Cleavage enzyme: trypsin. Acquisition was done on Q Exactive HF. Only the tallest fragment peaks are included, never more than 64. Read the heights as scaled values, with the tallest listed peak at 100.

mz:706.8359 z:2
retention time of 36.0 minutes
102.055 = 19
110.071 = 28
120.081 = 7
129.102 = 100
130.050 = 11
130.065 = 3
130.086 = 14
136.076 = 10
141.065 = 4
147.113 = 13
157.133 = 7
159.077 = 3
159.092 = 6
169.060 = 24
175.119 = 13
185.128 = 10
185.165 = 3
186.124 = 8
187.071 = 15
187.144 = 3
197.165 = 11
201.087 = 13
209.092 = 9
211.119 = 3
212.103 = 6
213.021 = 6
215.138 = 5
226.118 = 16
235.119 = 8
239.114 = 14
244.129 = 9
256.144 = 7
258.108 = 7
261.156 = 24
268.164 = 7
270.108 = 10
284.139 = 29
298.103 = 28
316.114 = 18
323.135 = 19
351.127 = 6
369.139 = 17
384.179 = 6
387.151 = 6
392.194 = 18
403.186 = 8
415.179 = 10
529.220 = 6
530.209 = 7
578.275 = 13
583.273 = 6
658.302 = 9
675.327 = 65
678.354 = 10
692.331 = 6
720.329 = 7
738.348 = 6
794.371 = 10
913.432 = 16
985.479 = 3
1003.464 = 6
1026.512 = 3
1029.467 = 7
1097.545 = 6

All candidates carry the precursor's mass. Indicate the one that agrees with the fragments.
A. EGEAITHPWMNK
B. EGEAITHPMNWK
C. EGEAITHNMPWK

Answer A: EGEAITHPWMNK. b and y ions with a match: 12 for A, 10 for B and 9 for C.

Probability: 99%
Annotated peaks: y(1) 147.113 | y(2) 261.156 | y(3) 392.194 | y(4) 578.275 | y(5) 675.327 | y(7) 913.432 | y(8) 1026.512 | y(9) 1097.545 | b(2) 187.071 | b(3) 316.114 | b(4) 387.151 | b(7) 738.348 | y(1)-H2O 129.102 | y(1)-NH3 130.086 | y(2)-NH3 244.129 | y(5)-NH3 658.302 | b(2)-H2O 169.060 | b(3)-H2O 298.103 | b(4)-H2O 369.139 | b(6)-H2O 583.273 | b(7)-H2O 720.329 | b(9)-H2O 1003.464 | a(1) 102.055 | a(2) 159.077 | int AI-CO 157.133 | int AI 185.128 | int IT-CO 187.144 | int EA 201.087 | int TH-CO 211.119 | int IT 215.138 | int HP 235.119 | int TH 239.114 | int PW-CO 256.144 | int GEA 258.108 | int PW 284.139 | int PWM 415.179 | int PWMN 529.220 | imm(H) 110.071 | imm(W) 159.092